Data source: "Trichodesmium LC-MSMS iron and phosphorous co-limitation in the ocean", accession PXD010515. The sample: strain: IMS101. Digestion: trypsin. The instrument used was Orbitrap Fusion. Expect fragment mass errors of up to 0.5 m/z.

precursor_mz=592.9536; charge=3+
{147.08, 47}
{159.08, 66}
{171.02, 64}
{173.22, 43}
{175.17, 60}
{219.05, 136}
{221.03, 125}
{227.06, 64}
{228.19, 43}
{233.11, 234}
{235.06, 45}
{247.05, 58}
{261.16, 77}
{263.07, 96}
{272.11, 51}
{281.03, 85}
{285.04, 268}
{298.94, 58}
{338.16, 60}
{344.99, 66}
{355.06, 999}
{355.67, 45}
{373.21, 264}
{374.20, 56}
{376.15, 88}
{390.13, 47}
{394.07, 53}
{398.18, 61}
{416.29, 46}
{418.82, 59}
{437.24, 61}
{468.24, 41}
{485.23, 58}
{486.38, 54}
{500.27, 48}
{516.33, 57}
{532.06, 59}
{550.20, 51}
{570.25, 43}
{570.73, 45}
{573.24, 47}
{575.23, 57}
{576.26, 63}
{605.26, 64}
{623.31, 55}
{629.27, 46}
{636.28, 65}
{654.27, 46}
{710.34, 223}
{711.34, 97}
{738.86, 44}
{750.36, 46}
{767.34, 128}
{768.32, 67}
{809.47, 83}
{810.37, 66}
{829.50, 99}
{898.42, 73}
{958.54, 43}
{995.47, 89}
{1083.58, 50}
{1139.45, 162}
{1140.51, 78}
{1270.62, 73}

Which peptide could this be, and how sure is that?
IFDMMGSWVSHLPEK (prob. 0.99)

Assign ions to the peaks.
y1 (147.08), imm. W (159.08), a2 (233.11), b2 (261.16), y3 (373.21), y3 13C (374.20), b3 (376.15), y4-H2O (468.24), y10^2 (570.25), y5-H2O (605.26), y5 (623.31), y6 (710.34), y6 13C (711.34), y7 (809.47), y8 (995.47), y10 (1139.45), y10 13C (1140.51), y11 (1270.62)

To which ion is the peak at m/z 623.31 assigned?
The peak at m/z 623.31 is the ion y5, which here means the last 5 residues (HLPEK), charge 1+.

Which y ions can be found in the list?
y1, y3, y5, y6, y7, y8, y10 and y11.

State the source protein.
Methyltransferase type 11 (Tery_2053, Q113N0), residues 51 to 65.